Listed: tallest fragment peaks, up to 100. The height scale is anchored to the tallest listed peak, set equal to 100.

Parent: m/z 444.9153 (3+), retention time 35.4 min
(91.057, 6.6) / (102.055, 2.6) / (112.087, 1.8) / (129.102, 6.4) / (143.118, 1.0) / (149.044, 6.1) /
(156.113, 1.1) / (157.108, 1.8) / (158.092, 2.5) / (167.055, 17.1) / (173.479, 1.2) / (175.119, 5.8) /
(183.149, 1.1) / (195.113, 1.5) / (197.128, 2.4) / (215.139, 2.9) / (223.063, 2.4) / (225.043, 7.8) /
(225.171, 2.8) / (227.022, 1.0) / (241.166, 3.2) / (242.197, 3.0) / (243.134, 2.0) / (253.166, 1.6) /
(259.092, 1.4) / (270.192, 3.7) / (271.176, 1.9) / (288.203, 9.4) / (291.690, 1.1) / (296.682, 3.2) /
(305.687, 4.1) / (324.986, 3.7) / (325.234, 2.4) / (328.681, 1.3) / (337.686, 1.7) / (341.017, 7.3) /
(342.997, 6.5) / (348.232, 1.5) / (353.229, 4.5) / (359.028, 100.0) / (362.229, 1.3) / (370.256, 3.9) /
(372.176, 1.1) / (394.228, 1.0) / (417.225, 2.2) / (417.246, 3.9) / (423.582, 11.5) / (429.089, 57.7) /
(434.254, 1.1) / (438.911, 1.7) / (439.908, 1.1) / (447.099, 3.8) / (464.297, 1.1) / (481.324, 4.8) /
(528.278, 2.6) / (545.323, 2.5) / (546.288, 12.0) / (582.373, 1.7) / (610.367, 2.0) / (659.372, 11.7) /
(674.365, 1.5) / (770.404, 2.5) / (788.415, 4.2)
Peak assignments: imm(E) = 102.055 | imm(R-NH3) = 112.087 | y1-H2O+ = 157.108 | y1-NH3+ = 158.092 | y1+ = 175.119 | a2+ = 242.197 | b2-NH3+ = 253.166 | b2+ = 270.192 | y2-NH3+ = 271.176 | y2+ = 288.203 | b5-H2O++ = 328.681 | b5++ = 337.686 | b3-CH4SO+ = 353.229 | int. ELE = 372.176 | b6++ = 394.228 | b3+ = 417.225 | y3+ = 417.246 | precursor-CH4SO+++ = 423.582 | precursor-H2O+++ = 438.911 | b4-CH4SO+ = 481.324 | y4-H2O+ = 528.278 | b4+ = 545.323 | y4+ = 546.288 | b5-CH4SO+ = 610.367 | y5+ = 659.372 | b5+ = 674.365 | y6-H2O+ = 770.404 | y6+ = 788.415
Best hit: RLM(ox)KELEEIR
Match confidence: confident
Monoisotopic mass: 1331.7231 Da; Precursor error: +0.7 ppm; Bond coverage: 8 of 9; Observed mass: 1331.724 Da; Order not shown by the fragments: R1-L2

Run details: Material from Homo sapiens was analysed. Experimental condition: run type: fraction series; strain: SK-N-MC expressing HLA-A*02:01; material: cells; health: Ewing sarcoma; treatment: interferon gamma; dose: 100 IU/mL; time: 24 h; extract: HLA class I peptides (bb7.2 immunoprecipitation); fraction: 10. The peptides went into the measurement without being digested by a protease. The instrument in this experiment was Orbitrap Fusion; ions were fragmented by HCD.